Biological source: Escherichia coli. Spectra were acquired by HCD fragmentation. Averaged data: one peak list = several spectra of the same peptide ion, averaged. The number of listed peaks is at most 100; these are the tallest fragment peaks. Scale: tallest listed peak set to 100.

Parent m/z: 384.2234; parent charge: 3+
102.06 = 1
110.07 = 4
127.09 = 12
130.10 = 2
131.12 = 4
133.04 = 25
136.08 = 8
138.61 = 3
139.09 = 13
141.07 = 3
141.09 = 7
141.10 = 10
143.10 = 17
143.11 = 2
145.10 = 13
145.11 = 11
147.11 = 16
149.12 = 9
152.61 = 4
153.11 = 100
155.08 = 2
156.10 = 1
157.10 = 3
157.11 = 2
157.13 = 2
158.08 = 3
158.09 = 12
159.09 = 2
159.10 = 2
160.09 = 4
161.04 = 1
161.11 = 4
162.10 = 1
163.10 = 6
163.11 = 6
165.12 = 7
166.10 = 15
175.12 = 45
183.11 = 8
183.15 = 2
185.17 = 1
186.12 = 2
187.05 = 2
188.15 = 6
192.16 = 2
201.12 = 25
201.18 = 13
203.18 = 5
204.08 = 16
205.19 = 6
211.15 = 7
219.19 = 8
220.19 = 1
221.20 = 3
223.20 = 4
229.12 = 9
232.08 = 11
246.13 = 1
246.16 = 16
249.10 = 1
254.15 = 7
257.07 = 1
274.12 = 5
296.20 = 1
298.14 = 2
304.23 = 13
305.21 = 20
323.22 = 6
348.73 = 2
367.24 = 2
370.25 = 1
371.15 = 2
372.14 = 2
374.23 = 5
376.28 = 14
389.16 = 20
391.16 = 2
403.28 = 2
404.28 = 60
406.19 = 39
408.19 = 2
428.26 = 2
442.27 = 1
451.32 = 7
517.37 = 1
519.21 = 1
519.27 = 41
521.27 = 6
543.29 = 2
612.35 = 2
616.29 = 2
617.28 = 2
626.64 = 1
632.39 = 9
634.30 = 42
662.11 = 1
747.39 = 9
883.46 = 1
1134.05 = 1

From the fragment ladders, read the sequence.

Since the precursor at m/z 384.2234 has charge 3+, its neutral mass is 1149.648 Da.

y ladder from the C-terminus, baseline water + proton = 19.018:
y1 175.12: +156.10 = R
y2 246.16: +71.04 = A
y? 406.19: +160.03 = a gap that may be C + G (this step gives no order)
y? 519.27: +113.08 = L/I
y? 634.30: +115.03 = D
y? 747.39: +113.09 = L/I
Step from the final y ion to the whole peptide (MH+): 403.27 = V with the terminal +304.21

For the b series, read from the N-terminus and start from a proton (1.007):
b1 404.28: +403.27 = V with the terminal +304.21
b2 517.37: +113.09 = L/I
b3 632.39: +115.02 = D

The steps fix [iTRAQ8plex]-VLDL<gap 160.03>AR, where a mass stands for residues that they leave open. I and L are not distinguished.

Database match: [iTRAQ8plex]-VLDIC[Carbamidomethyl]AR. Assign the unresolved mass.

The gap of 160.03 is C[Carbamidomethyl], calculated 160.031.
Calculated mass 1149.648 Da; observed 1149.648 Da.

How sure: very strong
Peak identities: 133.04 (C(cam) immonium); 157.11 (y1-H2O); 158.09 (y1-NH3); 159.09 (y1-NH3 13C); 175.12 (y1); 246.16 (y2); 305.21 (whole tag); 376.28 (a1); 389.16 (y3-NH3); 404.28 (b1); 406.19 (y3); 517.37 (b2); 519.27 (y4); 616.29 (y5-H2O); 617.28 (y5-NH3); 632.39 (b3); 634.30 (y5); 747.39 (y6)